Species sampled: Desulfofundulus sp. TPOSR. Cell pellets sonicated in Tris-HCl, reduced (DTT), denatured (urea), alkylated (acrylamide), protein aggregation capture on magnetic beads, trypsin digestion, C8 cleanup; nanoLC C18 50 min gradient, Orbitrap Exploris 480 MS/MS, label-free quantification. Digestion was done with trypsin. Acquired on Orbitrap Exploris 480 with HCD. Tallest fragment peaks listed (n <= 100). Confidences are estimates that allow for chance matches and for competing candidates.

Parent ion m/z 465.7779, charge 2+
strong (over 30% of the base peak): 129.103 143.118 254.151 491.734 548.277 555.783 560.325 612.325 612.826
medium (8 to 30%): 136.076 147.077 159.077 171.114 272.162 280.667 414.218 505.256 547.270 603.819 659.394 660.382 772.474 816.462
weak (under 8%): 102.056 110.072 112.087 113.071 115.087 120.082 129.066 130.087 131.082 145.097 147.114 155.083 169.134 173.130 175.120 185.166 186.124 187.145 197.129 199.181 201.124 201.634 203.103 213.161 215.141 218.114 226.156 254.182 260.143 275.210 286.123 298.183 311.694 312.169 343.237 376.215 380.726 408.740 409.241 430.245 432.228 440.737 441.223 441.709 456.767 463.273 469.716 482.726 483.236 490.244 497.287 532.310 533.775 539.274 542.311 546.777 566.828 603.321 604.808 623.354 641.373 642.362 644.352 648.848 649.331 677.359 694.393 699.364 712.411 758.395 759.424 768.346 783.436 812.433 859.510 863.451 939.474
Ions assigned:
| m/z | ion |
|---|---|
| 560.33 | y(5) |
| 254.15 | b(3)-H2O |
| 129.10 | y(1)-H2O |
| 659.39 | y(6) |
| 272.16 | b(3) |
| 414.22 | int(PGMK) |
| 772.47 | y(7) |
| 159.08 | b(2) |
| 280.67 | y(5)^2 |
| 147.11 | y(1) |
| 130.09 | y(1)-NH3 |
| 131.08 | a(2) |
| 286.12 | int(PGM) |
| 275.21 | y(2) |
| 642.36 | y(6)-NH3 |
| 859.51 | y(8) |
| 463.27 | y(4) |
Best match: ASLVPGMKK (0.99)
Modified residues: none
Formula: C41H75N11O11S
Precursor mass error: +4.7 ppm
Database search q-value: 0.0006
Protein match: Homoserine kinase (thrB, A0A1M6MCP8)
Position in protein: 226-234
Precursor neutral mass: 929.541 Da